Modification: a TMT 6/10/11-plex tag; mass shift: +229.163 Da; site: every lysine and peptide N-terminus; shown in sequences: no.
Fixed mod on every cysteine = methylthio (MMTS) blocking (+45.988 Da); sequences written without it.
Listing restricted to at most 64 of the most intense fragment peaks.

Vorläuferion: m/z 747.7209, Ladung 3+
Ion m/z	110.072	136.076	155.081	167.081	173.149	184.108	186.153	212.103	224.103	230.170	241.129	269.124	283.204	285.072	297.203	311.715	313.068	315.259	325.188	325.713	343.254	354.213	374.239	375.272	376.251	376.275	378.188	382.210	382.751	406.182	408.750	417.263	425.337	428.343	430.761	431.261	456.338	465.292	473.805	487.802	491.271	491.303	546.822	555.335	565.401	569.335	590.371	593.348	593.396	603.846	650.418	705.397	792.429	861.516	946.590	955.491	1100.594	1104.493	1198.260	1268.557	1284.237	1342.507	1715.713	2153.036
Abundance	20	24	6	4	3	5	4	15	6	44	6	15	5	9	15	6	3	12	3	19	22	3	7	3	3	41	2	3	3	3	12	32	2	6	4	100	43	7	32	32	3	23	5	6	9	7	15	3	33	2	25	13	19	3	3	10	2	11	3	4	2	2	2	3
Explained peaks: 110.072 [immonium H]; 136.076 [immonium Y]; 155.081 [internal GP]; 184.108 [internal PN-CO]; 212.103 [internal PN]; 230.170 [tag ion]; 269.124 [internal GPN]; 285.072 [internal YC-CO]; 297.203 [b3^2]; 313.068 [internal YC]; 315.259 [a1]; 325.188 [internal PNL]; 325.713 [b4^2]; 343.254 [b1]; 374.239 [b5^2]; 376.275 [y1]; 382.210 [internal GPNL]; 406.182 [internal HGPN]; 428.343 [a2]; 431.261 [b6^2]; 456.338 [b2]; 487.802 [b7^2]; 491.303 [y2]; 565.401 [a3]; 569.335 [b8^2]; 590.371 [y3]; 593.396 [b3]; 650.418 [b4]; 705.397 [y4]; 792.429 [y5]; 861.516 [b6]; 955.491 [y6]; 1104.493 [y7]
Proposed peptide: LIHGPNLYCYSDVDK [high]
PTMs: only the fixed ones | Elemental formula: C95[13C]8H159N21[15N]2O28S2 | Precursor error: +1.5 ppm | Matched intensity: 78% | Backbone bonds with an ion: 14 of 14 | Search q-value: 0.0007 | Source protein: Hemopexin (TRIM3, G1TVS4) | Protein positions: 425-439 | Species: Oryctolagus cuniculus | Specificity: one end was not made by the enzyme

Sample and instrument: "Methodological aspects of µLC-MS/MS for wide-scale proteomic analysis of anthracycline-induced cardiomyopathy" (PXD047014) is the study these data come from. The origin of the sample is Oryctolagus cuniculus. Sample conditions: strain: New Zealand White; material: left ventricular myocardium; tmt channels: daunorubicin-treated and saline control, 3 animals each. The proteins were cleaved with trypsin. Spectra were recorded on Q Exactive using HCD fragmentation.